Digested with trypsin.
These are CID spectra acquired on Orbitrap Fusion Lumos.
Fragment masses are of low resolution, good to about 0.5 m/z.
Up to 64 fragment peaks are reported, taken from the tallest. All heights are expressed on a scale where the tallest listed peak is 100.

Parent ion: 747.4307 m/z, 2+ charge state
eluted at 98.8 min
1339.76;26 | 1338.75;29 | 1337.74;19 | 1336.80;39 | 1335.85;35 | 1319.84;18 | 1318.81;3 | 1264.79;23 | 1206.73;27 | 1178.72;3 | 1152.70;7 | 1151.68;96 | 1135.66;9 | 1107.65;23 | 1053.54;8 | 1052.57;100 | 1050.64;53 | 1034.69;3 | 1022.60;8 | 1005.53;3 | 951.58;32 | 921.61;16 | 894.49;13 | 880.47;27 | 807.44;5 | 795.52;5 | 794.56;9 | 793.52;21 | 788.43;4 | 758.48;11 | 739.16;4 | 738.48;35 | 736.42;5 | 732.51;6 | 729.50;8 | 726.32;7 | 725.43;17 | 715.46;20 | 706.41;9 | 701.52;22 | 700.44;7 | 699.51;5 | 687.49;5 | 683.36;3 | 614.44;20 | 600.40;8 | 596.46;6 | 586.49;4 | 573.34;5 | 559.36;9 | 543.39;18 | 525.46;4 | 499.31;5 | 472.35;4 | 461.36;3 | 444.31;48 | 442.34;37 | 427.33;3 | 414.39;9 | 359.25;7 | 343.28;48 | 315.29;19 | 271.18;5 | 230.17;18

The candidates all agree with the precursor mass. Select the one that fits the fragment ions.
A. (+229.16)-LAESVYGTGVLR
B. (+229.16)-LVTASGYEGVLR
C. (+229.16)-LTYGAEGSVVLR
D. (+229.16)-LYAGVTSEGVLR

B, namely (+229.16)-LVTASGYEGVLR. Matched fragment ions of the b and y series: 11 for A, 19 for B, 11 for C and 9 for D.

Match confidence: confident
Labelled peaks:
271.18 → y2-NH3
315.29 → a1
343.28 → b1
414.39 → a2
427.33 → y4-NH3
442.34 → b2
444.31 → y4
525.46 → b3-H2O
543.39 → b3
573.34 → y5
586.49 → a4
596.46 → b4-H2O
614.44 → b4
683.36 → b5-H2O
701.52 → b5
736.42 → y6
738.48 → parent-H2O(2+)
758.48 → b6
793.52 → y7
794.56 → y7 isotope
880.47 → y8
921.61 → b7
951.58 → y9
1022.60 → a8
1034.69 → y10-H2O
1050.64 → b8
1052.57 → y10
1053.54 → y10 isotope
1107.65 → b9
1151.68 → y11
1152.70 → y11 isotope
1178.72 → a10
1206.73 → b10
1319.84 → b11